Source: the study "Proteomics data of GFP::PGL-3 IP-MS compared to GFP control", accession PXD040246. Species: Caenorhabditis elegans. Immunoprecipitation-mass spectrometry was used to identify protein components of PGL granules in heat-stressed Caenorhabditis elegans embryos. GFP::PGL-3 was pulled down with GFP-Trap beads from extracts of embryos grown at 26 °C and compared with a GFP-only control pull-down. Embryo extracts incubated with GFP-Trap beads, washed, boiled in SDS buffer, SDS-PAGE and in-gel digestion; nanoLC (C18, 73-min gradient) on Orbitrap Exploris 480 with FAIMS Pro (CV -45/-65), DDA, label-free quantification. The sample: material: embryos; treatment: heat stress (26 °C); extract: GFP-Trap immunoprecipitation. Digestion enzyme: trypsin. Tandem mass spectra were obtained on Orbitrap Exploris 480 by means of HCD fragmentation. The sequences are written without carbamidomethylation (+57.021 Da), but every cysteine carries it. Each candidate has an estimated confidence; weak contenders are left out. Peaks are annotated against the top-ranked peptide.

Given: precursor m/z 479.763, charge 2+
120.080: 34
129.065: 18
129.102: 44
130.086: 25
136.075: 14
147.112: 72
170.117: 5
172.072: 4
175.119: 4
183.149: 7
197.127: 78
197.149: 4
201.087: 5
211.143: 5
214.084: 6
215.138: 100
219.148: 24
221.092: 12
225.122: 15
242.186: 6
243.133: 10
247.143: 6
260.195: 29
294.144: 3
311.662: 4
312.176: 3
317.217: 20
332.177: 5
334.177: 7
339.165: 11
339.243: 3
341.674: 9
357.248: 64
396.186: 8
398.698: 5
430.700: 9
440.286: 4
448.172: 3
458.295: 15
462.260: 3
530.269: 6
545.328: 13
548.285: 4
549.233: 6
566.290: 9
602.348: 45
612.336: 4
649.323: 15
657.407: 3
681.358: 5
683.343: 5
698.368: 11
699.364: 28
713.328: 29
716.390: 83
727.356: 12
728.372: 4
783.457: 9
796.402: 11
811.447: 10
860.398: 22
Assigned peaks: {"215.14": "a2", "716.39": "y7", "147.11": "y1", "357.25": "y3", "602.35": "y6", "129.10": "y1-H2O", "260.20": "y2", "699.36": "y7-NH3", "130.09": "y1-NH3", "225.12": "b2-H2O", "458.30": "y4", "545.33": "y5", "339.17": "b3-H2O", "243.13": "b2", "396.19": "b4-H2O", "183.15": "int. PL-CO", "242.19": "y2-H2O", "211.14": "int. PL", "172.07": "int. NG", "440.29": "y4-H2O"}
Likeliest peptide: EINGSTPLK
P(correct): 0.99
Molecular formula: C41H71N11O15
Bond coverage: 7 of 8
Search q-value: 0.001
Protein: Phosphoglucomutase-2 (pgm-2, O45934)
Species: Caenorhabditis elegans
Neutral mass: 957.511 Da